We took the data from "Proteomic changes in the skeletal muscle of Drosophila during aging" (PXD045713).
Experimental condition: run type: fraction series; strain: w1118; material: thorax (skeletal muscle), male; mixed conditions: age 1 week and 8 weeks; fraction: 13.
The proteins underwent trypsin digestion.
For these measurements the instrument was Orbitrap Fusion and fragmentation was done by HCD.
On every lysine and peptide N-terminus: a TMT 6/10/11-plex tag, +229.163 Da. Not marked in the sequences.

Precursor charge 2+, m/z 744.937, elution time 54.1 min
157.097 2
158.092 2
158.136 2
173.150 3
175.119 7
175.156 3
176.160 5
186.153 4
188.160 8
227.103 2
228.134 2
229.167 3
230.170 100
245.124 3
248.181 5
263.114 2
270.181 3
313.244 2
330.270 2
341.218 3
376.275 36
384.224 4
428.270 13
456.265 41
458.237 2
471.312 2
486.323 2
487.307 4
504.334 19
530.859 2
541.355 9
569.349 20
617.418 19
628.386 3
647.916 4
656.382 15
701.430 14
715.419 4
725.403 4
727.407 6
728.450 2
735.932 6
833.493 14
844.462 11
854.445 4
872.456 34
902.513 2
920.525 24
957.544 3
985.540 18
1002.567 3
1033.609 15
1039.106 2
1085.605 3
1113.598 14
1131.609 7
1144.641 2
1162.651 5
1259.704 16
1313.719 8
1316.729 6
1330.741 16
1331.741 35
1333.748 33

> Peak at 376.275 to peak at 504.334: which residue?
They sit 128.059 apart, and that matches glutamine (Q) (residue mass 128.059).

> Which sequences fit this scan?
1. PELSSELQK (confidence 0.99)

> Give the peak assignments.
230.170 [intact tag] | 456.265 [b2] | 376.275 [y1] | 872.456 [b6] | 920.525 [y6] | 569.349 [b3] | 617.418 [y3] | 504.334 [y2] | 985.540 [b7] | 1033.609 [y7] | 656.382 [b4] | 1113.598 [b8] | 833.493 [y5] | 428.270 [a2] | 844.462 [a6] | 541.355 [a3] | 735.932 [precursor-H2O 2+] | 1162.651 [y8] | 487.307 [y2-NH3] | 854.445 [b6-H2O] | 725.403 [b5-H2O] | 957.544 [a7] | 628.386 [a4] | 1085.605 [a8] | 902.513 [y6-H2O] | 728.450 [y4-H2O] | 486.323 [y2-H2O] | 1144.641 [y8-H2O]

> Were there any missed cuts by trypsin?
No, none.

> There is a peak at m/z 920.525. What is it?
m/z 920.525 = y6; the last 6 residues (SSELQK), charge 1+.

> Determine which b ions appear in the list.
b2, b3, b4, b6, b7 and b8.

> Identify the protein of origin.
Carnosine dipeptidase 2, isoform A (Cndp2, Q8MT58), residues 2 to 10.